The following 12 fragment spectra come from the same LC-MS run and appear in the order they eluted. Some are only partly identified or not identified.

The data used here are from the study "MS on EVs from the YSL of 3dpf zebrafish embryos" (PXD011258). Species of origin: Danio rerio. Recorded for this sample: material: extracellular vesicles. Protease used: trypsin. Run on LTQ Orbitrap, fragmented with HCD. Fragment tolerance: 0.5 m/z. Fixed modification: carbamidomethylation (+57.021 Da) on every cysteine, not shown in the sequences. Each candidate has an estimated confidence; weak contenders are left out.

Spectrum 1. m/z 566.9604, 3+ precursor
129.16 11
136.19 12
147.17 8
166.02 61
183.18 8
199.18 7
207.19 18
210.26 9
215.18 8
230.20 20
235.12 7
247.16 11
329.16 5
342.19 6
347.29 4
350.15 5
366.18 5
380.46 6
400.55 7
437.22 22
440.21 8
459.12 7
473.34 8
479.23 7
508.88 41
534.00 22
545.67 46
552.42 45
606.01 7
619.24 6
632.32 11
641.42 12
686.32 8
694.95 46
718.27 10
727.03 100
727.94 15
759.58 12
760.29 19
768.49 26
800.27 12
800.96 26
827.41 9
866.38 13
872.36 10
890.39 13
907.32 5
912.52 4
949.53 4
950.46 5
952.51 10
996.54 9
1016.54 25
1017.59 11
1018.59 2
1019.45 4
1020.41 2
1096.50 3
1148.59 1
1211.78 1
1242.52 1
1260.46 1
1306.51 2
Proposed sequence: unidentified

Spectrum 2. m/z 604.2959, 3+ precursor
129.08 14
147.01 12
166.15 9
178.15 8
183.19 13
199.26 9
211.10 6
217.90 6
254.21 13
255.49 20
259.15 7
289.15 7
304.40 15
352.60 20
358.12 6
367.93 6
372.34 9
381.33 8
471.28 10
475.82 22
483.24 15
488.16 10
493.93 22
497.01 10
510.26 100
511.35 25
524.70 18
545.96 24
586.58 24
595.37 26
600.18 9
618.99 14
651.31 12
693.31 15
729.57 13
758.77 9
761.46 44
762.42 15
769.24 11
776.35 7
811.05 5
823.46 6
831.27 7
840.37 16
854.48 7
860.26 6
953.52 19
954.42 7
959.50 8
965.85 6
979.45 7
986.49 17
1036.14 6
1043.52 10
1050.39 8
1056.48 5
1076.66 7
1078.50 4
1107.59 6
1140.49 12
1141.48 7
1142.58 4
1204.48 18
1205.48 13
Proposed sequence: none found

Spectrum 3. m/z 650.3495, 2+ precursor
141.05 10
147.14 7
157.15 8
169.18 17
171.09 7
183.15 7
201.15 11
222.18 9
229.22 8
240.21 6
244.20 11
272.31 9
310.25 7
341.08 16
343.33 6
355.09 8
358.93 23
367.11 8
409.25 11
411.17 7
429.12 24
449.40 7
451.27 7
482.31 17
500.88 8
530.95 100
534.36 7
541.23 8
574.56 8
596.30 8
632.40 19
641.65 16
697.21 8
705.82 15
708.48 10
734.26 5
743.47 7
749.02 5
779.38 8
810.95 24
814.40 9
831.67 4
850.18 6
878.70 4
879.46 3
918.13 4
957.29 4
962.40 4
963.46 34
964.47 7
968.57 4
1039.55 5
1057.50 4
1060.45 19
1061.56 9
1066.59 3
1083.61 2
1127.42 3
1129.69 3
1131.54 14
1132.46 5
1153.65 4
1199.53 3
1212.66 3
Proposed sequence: APAPPSAPTVTYK
Confidence: 90%
Could also be: n/a
Modifications: none | Formula: C60H94N14O18 | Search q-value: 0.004
Matched peaks: {"141.05": "a2", "147.14": "y1", "169.18": "b2", "222.18": "b3-H2O", "240.21": "b3", "310.25": "y2", "411.17": "y3", "482.31": "y9++", "530.95": "y10++", "708.48": "y6", "779.38": "y7", "963.46": "y9", "964.47": "y9 13C", "1060.45": "y10", "1061.56": "y10 13C", "1131.54": "y11", "1132.46": "y11 13C", "1153.65": "b12"}

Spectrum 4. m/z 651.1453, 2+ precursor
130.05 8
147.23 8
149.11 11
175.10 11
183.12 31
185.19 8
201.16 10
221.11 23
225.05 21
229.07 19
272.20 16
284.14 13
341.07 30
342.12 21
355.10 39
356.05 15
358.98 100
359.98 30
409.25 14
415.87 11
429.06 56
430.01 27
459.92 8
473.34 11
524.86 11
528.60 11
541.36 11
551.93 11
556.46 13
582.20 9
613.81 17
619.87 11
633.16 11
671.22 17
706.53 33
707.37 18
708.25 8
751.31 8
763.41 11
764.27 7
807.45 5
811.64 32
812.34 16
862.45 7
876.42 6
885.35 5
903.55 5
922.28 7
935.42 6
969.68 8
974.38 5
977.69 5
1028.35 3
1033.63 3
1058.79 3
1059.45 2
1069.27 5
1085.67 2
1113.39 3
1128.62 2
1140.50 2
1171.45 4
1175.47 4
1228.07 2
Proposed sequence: not identified

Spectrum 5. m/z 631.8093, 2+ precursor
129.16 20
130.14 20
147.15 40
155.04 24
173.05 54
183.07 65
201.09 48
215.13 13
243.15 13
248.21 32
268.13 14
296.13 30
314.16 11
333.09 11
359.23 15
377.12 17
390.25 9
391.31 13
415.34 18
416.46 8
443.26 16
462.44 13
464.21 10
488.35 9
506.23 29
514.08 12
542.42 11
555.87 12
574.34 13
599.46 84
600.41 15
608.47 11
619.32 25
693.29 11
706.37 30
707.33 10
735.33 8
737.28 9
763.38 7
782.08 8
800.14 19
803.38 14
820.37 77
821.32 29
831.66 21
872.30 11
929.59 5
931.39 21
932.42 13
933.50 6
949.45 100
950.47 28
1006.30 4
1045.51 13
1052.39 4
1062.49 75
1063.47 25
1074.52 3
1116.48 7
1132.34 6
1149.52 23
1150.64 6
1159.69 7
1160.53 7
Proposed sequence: EALTADLGDTEK
Confidence: 75%
Could also be: n/a
Matched peaks: {"129.16": "y1-H2O", "147.15": "y1", "173.05": "a2", "183.07": "b2-H2O", "201.09": "b2", "296.13": "b3-H2O", "314.16": "b3", "359.23": "y3-H2O", "377.12": "y3", "415.34": "b4", "949.45": "y9", "950.47": "y9 13C", "1045.51": "y10-NH3", "1062.49": "y10", "1063.47": "y10 13C", "1116.48": "b11"}

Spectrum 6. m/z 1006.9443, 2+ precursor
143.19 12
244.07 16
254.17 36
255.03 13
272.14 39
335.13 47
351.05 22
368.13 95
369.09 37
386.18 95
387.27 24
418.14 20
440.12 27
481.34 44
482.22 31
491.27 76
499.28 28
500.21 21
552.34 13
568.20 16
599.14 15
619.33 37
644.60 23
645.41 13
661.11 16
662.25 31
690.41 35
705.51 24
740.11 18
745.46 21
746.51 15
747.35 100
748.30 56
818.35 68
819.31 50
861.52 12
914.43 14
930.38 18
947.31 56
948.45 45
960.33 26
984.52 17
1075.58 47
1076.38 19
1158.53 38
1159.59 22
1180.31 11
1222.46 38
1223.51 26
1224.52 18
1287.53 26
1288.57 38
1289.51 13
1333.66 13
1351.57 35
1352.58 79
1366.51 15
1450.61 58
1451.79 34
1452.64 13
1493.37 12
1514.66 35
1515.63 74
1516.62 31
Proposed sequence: unknown

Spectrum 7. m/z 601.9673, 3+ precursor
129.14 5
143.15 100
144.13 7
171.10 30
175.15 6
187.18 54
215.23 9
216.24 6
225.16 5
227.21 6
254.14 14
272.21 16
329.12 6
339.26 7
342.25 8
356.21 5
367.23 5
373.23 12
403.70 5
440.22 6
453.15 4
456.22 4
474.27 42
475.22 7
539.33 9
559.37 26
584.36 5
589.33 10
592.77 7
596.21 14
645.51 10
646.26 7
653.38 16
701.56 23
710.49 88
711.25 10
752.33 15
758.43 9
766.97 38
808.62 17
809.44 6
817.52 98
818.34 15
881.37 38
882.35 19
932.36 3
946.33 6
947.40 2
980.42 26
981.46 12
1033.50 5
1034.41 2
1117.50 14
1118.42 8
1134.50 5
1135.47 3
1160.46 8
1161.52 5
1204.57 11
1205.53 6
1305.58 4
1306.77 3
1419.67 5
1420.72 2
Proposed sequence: ADTPNNATPVTSYPSLR
Confidence: 25%
Could also be: n/a
Matched peaks: {"175.15": "y1", "187.18": "b2", "367.23": "b4-H2O", "653.38": "y12++", "701.56": "y13-H2O++", "710.49": "y13++", "1305.58": "y12", "1306.77": "y12 13C", "1419.67": "y13", "1420.72": "y13 13C"}

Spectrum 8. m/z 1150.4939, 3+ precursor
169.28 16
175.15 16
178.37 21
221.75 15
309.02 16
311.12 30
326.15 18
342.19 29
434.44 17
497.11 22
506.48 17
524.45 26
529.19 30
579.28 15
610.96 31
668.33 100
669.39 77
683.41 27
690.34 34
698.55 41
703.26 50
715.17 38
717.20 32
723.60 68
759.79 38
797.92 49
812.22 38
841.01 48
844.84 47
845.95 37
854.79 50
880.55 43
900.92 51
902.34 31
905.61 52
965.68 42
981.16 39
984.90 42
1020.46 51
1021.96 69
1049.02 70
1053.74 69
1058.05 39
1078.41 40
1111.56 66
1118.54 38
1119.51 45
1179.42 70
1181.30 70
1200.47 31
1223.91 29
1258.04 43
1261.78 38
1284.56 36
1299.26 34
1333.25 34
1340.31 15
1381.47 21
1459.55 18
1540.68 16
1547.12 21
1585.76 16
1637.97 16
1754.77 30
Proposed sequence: no peptide assigned

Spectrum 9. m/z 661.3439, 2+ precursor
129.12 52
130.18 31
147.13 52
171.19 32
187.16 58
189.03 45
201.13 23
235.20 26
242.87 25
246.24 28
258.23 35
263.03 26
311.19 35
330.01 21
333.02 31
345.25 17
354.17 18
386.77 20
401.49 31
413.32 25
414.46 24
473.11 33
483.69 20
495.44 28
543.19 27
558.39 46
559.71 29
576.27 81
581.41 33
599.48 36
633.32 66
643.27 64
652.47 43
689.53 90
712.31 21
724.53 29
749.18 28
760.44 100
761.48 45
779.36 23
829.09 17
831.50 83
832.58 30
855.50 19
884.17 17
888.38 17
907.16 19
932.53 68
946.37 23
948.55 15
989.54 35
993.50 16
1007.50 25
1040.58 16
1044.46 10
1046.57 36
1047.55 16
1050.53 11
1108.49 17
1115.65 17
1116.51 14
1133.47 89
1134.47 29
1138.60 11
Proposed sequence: unknown

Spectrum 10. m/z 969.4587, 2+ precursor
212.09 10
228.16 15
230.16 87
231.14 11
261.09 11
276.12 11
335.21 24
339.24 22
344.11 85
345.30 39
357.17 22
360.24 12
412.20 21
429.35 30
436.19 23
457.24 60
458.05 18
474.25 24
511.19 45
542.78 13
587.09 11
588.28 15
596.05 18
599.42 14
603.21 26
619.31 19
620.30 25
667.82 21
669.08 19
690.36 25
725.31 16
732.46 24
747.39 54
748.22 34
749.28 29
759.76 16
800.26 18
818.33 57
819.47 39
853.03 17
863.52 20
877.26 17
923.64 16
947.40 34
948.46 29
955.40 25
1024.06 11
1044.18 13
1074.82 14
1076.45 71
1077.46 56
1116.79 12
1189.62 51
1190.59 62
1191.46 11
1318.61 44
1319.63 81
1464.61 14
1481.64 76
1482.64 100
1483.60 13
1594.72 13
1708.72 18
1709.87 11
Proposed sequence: unknown

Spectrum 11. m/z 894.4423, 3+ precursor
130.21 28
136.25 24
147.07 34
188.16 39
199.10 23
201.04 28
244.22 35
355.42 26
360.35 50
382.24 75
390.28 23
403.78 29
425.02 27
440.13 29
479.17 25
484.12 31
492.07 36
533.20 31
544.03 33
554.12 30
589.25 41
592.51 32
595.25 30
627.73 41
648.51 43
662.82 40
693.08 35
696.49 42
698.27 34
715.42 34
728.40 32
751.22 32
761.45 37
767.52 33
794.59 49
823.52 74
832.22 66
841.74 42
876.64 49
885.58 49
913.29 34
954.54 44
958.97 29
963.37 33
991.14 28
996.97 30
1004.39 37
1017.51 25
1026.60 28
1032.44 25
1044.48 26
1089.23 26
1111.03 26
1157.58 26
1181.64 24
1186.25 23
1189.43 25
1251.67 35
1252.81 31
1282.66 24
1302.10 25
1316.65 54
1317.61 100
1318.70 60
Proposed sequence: no reliable match

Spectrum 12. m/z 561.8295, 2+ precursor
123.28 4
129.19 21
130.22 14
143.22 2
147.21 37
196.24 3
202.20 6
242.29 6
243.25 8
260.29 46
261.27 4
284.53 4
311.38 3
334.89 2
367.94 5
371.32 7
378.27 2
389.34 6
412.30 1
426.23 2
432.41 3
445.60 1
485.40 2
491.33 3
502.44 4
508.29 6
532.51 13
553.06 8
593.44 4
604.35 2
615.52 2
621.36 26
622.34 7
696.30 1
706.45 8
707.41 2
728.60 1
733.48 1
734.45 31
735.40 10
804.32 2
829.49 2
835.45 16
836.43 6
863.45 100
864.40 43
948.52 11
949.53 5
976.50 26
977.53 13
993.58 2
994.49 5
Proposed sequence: EHGLALELLK
Confidence: 35%
Could also be: EHGLALLELK [5%]
Matched peaks under the best match: {"129.19": "y1-H2O", "147.21": "y1", "242.29": "y2-H2O", "243.25": "y2-NH3", "260.29": "y2", "485.40": "y4-NH3", "502.44": "y4", "508.29": "b5", "553.06": "precursor-H2O++", "593.44": "a6", "621.36": "b6", "622.34": "b6 13C", "835.45": "a8", "863.45": "b8", "864.40": "b8 13C", "948.52": "a9", "976.50": "b9", "977.53": "b9 13C", "993.58": "y9"}